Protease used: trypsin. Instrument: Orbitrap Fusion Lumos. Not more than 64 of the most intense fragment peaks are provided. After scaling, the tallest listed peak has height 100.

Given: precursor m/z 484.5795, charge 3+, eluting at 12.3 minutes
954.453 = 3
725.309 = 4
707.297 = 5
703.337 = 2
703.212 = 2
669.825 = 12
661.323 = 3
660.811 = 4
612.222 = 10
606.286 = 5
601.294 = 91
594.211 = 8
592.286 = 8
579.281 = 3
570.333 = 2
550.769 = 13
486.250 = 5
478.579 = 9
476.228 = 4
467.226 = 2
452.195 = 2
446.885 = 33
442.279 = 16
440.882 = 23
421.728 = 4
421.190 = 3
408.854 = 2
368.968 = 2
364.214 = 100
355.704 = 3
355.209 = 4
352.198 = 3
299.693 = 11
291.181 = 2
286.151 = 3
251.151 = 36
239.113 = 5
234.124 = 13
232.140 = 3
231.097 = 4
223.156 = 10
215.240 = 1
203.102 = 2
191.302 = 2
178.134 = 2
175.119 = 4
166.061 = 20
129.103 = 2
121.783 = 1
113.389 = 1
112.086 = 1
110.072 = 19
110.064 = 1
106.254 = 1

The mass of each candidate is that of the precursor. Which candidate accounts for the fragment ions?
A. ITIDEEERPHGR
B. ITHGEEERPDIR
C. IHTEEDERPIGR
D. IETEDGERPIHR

Which one? C, IHTEEDERPIGR. The number of matched b and y ions is 3 for A, 4 for B, 13 for C and 2 for D.

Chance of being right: 0.99
Peak labels:
imm. H	110.07
imm. R-NH3	112.09
y1	175.12
internal TE-CO	203.10
a2	223.16
internal TE	231.10
y2	232.14
internal HT	239.11
b2	251.15
internal ER	286.15
y5-NH3++	291.18
y5++	299.69
b3	352.20
y6-H2O++	355.21
y6-NH3++	355.70
y6++	364.21
y7++	421.73
y4	442.28
y11+++	446.89
precursor-H2O+++	478.58
y8++	486.25
y9++	550.77
y10-H2O++	592.29
y10++	601.29
y11++	669.83
b6-H2O	707.30
b6	725.31